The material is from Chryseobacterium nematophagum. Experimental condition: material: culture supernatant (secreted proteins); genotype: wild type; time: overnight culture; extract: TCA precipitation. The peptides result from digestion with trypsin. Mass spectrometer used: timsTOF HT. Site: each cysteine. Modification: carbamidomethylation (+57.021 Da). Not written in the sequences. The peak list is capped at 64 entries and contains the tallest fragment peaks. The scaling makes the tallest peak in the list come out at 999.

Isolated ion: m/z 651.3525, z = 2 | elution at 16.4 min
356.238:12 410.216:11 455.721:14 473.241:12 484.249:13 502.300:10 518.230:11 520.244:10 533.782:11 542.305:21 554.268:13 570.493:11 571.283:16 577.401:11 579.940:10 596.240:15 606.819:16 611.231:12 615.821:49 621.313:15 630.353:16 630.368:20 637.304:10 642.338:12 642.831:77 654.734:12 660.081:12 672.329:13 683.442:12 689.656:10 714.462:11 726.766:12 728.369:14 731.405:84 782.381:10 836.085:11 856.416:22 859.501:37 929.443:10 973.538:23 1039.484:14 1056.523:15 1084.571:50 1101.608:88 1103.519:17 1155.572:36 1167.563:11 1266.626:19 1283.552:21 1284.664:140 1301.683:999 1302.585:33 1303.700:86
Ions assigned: 502.300 [y4] | 630.353 [y5] | 731.405 [y6] | 859.501 [y7] | 973.538 [y8] | 1101.608 [y9] | 615.821 [y10 2+] | 571.283 [b5] | 672.329 [b6] | 1056.523 [b9] | 1155.572 [b10] | 1084.571 [y9-NH3] | 542.305 [y9-H2O 2+] | 606.819 [y10-H2O 2+] | 554.268 [b5-NH3] | 782.381 [b7-H2O] | 455.721 [b8-H2O 2+] | 1039.484 [b9-NH3] | 520.244 [b9-NH3 2+] | 642.338 [precursor-H2O 2+] | 642.831 [precursor-NH3 2+] | 1301.683 [precursor] | 484.249 [int QQQV]
Putative peptide: AEQNKTQQQVK - 90%
Modifications: none
Elemental formula: C53H92N18O20
Monoisotopic mass: 1300.6735 Da
Matched intensity: 73%
Cleavages seen: 9 of 10
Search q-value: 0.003
Neutral mass: 1300.690 Da
Termini: one end was not made by the enzyme